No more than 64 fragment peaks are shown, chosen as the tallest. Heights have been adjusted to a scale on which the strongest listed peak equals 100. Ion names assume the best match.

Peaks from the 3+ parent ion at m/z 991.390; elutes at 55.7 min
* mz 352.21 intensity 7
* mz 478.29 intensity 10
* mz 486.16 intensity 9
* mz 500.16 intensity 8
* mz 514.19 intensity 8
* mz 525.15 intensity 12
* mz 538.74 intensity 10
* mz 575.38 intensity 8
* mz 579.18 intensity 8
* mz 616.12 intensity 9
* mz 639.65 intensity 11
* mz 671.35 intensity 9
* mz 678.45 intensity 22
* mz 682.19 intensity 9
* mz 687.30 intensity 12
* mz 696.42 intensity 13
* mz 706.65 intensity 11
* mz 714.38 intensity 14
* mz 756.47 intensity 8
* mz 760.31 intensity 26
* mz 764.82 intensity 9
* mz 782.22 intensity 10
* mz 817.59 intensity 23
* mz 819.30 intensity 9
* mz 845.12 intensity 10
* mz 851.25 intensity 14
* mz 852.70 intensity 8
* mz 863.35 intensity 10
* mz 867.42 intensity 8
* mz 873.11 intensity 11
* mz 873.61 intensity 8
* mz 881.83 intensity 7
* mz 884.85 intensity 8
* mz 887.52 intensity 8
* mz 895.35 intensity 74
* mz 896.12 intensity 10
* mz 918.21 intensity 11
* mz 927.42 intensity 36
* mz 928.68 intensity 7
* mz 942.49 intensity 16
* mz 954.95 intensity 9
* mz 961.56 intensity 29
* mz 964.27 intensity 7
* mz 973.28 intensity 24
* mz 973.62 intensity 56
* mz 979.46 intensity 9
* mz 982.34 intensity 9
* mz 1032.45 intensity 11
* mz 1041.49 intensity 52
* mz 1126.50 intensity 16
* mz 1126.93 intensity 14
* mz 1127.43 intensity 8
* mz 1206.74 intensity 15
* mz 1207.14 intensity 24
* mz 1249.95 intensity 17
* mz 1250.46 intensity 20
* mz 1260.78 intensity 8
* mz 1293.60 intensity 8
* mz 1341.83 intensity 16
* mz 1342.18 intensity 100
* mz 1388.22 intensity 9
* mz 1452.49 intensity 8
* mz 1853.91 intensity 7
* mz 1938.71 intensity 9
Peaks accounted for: y14++ (867.42), y15++ +T (918.21), y16++ +S (961.56), y17++ +C[Carbamidomethyl] (1041.49), y19++ +GL (1126.50), y20++ +C[Carbamidomethyl] (1206.74), y21++ +S (1250.46), y22++ +S (1293.60), y23++ +P (1342.18), y23+++ (895.35), y7-NH3+ (819.30), y17-H2O++ (1032.45), b7-H2O+ (760.31)
ID: EC[Carbamidomethyl]PSSC[Carbamidomethyl]GLC[Carbamidomethyl]STVC[Carbamidomethyl]QDHEESC[Carbamidomethyl]KGWAK (prob. 90%)
Modifications: carbamidomethylation on C2, carbamidomethylation on C6, carbamidomethylation on C9, carbamidomethylation on C13 and carbamidomethylation on C20
Theoretical neutral mass: 2971.1663 Da
Intensity explained: 38%
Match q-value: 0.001
Protein: ShKT domain-containing protein (AB1Y20_021175, A0AB34JKS4)
Taxon: Prymnesium parvum
Order taken from the database: E1-C2, G7-L8, V12-K25

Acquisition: The sample material stems from Prymnesium parvum. Peptides were generated by digestion with trypsin. Fragmentation by CID; spectra measured on Orbitrap Fusion. Expect fragment mass errors of up to 0.5 m/z.